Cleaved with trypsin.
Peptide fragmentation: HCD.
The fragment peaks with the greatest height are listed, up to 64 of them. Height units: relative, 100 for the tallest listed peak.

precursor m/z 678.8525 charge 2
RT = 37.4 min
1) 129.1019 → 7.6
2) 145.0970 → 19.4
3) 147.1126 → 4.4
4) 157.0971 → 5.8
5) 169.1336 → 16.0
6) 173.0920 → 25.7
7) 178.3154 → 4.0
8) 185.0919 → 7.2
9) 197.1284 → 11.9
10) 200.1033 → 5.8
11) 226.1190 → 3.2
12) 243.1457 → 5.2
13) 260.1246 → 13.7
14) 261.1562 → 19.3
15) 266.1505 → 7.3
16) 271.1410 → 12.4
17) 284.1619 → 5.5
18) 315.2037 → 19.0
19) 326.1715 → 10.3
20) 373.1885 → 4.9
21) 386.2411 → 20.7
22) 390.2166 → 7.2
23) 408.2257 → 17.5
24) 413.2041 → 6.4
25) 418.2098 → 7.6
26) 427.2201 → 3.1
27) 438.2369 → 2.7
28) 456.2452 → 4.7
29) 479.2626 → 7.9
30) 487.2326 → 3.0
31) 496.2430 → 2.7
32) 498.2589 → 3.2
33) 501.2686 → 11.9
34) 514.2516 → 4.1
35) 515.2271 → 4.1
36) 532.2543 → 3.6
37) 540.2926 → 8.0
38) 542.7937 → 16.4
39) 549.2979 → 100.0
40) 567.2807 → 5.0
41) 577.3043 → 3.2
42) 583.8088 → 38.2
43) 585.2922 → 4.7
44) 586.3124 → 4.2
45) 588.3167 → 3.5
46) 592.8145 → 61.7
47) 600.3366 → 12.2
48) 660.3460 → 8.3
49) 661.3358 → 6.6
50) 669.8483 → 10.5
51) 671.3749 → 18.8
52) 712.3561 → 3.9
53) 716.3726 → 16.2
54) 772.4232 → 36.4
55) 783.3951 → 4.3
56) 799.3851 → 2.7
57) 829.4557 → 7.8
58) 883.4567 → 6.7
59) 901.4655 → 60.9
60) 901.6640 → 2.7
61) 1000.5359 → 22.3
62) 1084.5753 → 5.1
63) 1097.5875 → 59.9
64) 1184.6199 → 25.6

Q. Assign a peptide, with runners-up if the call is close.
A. TASPVETAVDAPAK
Confidence: 0.99

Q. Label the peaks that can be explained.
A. {"129.1019": "y1-H2O", "145.0970": "a2", "147.1126": "y1", "157.0971": "int(SP-CO)", "169.1336": "int(PV-CO)", "173.0920": "b2", "185.0919": "int(SP)", "197.1284": "int(PV)", "260.1246": "b3", "266.1505": "int(SPV-H2O)", "284.1619": "int(SPV)", "315.2037": "y3", "326.1715": "int(PVE)", "386.2411": "y4", "413.2041": "int(SPVE)", "427.2201": "int(PVET)", "438.2369": "b5-H2O", "456.2452": "b5", "498.2589": "int(PVETA)", "501.2686": "y5", "540.2926": "y11-H2O++", "549.2979": "y11++", "567.2807": "b6-H2O", "583.8088": "y12-H2O++", "585.2922": "b6", "592.8145": "y12++", "600.3366": "y6", "669.8483": "precursor-H2O++", "671.3749": "y7", "772.4232": "y8", "883.4567": "y9-H2O", "901.4655": "y9", "1000.5359": "y10", "1097.5875": "y11", "1184.6199": "y12"}

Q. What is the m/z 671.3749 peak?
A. Peak at m/z 671.3749, assigned y7: the last 7 residues (AVDAPAK), charge 1+.